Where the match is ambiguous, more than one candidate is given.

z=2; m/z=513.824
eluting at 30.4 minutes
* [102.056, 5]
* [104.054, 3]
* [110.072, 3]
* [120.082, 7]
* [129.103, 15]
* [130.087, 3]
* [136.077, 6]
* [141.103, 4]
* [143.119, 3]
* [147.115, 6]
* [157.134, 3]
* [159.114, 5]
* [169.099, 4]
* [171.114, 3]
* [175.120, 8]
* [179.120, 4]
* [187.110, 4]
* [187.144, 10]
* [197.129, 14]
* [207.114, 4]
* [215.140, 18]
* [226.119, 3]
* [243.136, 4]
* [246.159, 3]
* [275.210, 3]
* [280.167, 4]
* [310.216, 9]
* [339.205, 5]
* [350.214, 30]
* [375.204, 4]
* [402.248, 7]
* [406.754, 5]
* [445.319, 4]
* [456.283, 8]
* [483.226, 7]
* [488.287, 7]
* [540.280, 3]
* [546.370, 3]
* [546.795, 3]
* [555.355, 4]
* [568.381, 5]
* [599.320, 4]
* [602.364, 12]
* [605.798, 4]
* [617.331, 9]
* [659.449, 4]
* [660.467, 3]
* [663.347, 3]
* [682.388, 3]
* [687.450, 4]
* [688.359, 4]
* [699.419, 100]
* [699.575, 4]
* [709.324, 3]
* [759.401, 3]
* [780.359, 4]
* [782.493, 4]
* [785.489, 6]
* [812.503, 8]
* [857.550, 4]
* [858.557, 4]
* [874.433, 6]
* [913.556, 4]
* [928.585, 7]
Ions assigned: 699.419 = y7 | 350.214 = y7^2+ | 215.140 = b2 | 197.129 = b2-H2O | 602.364 = y6 | 187.144 = a2 | 310.216 = b3-H2O | 175.120 = y1 | 812.503 = y8 | 402.248 = y4 | 406.754 = y8^2+ | 913.556 = y9 | 143.119 = LG-CO internal | 246.159 = y2 | 171.114 = LG internal | 682.388 = y7-NH3
Sequence: LTIPSLGVAR
Estimated probability: 0.99
Elemental formula: C46H83N13O13; Matched intensity: 52%; Bond coverage: 7 of 9; Residues the ladder does not order: S5-L6, G7-V8
Looks chimeric with: KLNVLVDAAELEAR, charge 3, m/z 514.30; its peaks: 375.204 = y3 | 488.287 = y4 | 568.381 = b5 | 617.331 = y5 | 759.401 = y7 | 874.433 = y8

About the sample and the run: The digest was prepared with trypsin. Spectra were recorded on Orbitrap Exploris 480 using HCD fragmentation.